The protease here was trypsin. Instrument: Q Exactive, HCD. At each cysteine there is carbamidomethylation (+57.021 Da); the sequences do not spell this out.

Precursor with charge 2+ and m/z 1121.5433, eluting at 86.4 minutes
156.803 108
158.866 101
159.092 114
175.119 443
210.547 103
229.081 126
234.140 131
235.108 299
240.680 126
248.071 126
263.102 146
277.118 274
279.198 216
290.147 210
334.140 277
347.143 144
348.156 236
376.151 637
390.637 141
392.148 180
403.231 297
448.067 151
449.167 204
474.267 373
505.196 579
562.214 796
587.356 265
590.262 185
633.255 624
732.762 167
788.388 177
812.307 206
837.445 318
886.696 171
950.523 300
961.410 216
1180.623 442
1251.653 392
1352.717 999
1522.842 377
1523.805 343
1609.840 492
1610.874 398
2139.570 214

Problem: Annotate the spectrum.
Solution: y1+ 175.119, b2+ 229.081, int. DF-CO 235.108, int. DF 263.102, int. FE 277.118, y2+ 290.147, int. FEG 334.140, a3+ 348.156, b3+ 376.151, int. DFE 392.148, y3+ 403.231, int. DFEG 449.167, y4+ 474.267, b4+ 505.196, b5+ 562.214, y5+ 587.356, b6+ 633.255, y7+ 837.445, y8+ 950.523, y10+ 1180.623, y11+ 1251.653, y12+ 1352.717, y15+ 1609.840

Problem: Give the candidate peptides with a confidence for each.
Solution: [Acetyl]-ADFEGASGLTATELSYLAIDR, probability 99%